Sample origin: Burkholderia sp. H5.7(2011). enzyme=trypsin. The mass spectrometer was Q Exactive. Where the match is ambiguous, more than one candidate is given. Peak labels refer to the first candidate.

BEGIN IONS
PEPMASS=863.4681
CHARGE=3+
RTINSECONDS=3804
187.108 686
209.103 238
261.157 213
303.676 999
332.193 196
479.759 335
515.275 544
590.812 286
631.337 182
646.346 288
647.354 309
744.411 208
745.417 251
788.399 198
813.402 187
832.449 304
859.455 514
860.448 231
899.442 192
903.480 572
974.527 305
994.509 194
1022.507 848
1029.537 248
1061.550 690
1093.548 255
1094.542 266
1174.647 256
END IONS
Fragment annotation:
| m/z | ion |
|---|---|
| 261.157 | y2+ +NK |
| 332.193 | y3+ +A |
| 631.337 | y6+ +DAL |
| 744.411 | y7+ +I |
| 859.455 | y8+ +D |
| 1022.507 | y9+ +Y |
| 1093.548 | y10+ +A |
| 187.108 | b2+ +SV |
| 899.442 | b9+ |
| 1094.542 | y10+ iso1 |
Proposed sequence: SVLDGLQADVVTLALAYDIDALANK, 90%
Explained intensity: 36%
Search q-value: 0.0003
Measured neutral mass: 2587.382 Da
Stretches of unproven order: S1-V2, L3-D9, V10-L15, D20-L22, N24-K25